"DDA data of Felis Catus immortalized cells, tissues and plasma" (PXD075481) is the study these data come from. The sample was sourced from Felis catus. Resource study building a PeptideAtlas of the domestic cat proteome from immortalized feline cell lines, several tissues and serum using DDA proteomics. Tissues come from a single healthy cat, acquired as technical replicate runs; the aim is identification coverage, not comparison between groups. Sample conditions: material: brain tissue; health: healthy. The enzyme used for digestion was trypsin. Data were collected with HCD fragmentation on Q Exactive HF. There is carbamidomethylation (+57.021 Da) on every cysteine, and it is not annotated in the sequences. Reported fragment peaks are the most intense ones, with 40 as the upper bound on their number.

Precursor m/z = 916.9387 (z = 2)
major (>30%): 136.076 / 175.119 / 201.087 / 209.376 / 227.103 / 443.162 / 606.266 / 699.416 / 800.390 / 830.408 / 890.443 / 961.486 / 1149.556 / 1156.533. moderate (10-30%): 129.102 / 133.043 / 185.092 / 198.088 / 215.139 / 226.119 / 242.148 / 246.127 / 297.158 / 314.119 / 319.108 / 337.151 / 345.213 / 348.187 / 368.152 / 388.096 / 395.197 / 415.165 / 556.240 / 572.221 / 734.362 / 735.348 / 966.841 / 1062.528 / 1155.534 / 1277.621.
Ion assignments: y1 (175.119); y5 (606.266); y6 (734.362); y8 (890.443); y9 (961.486); y10 (1062.528); y11 (1149.556); y12 (1277.621); b3 (314.119); b4 (443.162); b5 (556.240); a4 (415.165); immonium C(cam) (133.043)
Peptide call: [Gln->pyro-Glu]-QMAEIQSTAGVKPSCSR
Match confidence: 0.99
Modifications: cyclisation to pyroglutamate on the N-terminus
Chemical formula: C74H125N23O27S2
Theoretical neutral mass: 1831.8557 Da
Share of listed intensity explained: 41%
Backbone bonds with an ion: 10 of 16
Species: Felis catus
Precursor neutral mass: 1831.863 Da